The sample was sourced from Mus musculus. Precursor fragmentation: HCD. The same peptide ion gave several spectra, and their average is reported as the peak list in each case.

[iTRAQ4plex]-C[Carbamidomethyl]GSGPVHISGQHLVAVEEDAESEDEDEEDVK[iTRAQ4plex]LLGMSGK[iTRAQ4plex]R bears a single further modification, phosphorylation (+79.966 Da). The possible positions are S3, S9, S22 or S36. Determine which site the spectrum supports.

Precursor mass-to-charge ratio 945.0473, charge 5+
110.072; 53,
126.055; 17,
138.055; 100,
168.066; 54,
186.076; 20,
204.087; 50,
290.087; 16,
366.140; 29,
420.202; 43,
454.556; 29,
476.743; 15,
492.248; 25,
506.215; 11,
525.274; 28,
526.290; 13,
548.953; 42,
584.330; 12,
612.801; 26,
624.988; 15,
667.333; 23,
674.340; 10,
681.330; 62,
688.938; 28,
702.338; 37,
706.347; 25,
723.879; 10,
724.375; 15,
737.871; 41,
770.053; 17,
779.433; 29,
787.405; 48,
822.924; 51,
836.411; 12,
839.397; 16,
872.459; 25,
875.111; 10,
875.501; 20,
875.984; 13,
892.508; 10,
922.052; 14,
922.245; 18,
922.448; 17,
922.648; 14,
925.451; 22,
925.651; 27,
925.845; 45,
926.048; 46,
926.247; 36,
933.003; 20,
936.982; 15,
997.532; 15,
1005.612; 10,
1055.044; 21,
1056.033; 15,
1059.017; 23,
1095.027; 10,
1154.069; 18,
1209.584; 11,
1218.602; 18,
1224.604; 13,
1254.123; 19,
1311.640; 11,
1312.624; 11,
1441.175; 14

Checked against b(12)²⁺ at 681.330, b(14)²⁺ at 787.405 and b(15)²⁺ at 822.924: S22 fits, no fit for S9. Checked against y(10)²⁺ at 688.938, y(6) at 779.433 and y(16)²⁺ at 1055.044: S22 fits, no fit for S36. b(12)²⁺ at 681.330, b(14)²⁺ at 787.405 and b(15)²⁺ at 822.924 can be matched with the modification on S22, but not with it on S3. The peptide is [iTRAQ4plex]-C[Carbamidomethyl]GSGPVHISGQHLVAVEEDAES[Phospho]EDEDEEDVK[iTRAQ4plex]LLGMSGK[iTRAQ4plex]R, with the modification on S22.

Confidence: 0.99
Peak identities: y(6) 779.43, y(10)²⁺ 688.94, y(13)²⁺ 875.50, y(14)²⁺ 933.00, y(15)²⁺ 997.53, y(16)²⁺ 1055.04, b(4) 506.22, b(6) 702.34, b(7) 839.40, b(7)²⁺ 420.20, b(8)²⁺ 476.74, b(11) 1224.60, b(11)²⁺ 612.80, b(12)²⁺ 681.33, b(12)³⁺ 454.56, b(13)²⁺ 737.87, b(13)³⁺ 492.25, b(14)²⁺ 787.41, b(14)³⁺ 525.27, b(15)²⁺ 822.92, b(15)³⁺ 548.95, b(16)²⁺ 872.46, b(17)²⁺ 936.98, b(17)³⁺ 624.99, b(19)²⁺ 1059.02, b(19)³⁺ 706.35, y(18)-H3PO4²⁺ 1154.07, y(19)-H3PO4²⁺ 1218.60, y(20)-H3PO4²⁺ 1254.12, y(21)-H3PO4²⁺ 1311.64, a(6) 674.34, p-H3PO4⁵⁺ 925.45, imm. H 110.07, p-H3PO4⁵⁺ M+1 925.65, p-H3PO4⁵⁺ M+2 925.85, p-H3PO4⁵⁺ M+3 926.05